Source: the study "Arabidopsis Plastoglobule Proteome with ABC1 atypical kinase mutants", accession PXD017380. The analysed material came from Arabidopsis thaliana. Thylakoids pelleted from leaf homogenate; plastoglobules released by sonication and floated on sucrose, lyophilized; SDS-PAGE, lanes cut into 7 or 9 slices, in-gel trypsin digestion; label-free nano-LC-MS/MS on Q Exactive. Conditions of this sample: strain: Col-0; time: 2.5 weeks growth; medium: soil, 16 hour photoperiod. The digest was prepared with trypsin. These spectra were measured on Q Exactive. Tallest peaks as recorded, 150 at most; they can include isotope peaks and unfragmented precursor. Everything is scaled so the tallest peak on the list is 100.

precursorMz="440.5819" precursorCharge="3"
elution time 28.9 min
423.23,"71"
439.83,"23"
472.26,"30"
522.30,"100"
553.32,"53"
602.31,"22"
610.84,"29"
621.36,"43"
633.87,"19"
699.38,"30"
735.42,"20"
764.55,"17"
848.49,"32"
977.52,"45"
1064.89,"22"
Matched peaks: 423.23 [y3]; 522.30 [y4]; 621.36 [y5]; 735.42 [y6]; 848.49 [y7]; 977.52 [y8]; 553.32 [y9^2]; 610.84 [y10^2]; 699.38 [b6]; 602.31 [y10-17^2]
Putative peptide: VDKELNVVM(diox)IK
Confidence: strong, 90%
Also possible: -
Mods: dioxidation on M9
Calculated mass: 1318.7166 Da
Intensity explained: 80%
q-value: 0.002
Measured neutral mass: 1318.724 Da
Order not fixed by the main ion series: M9-K11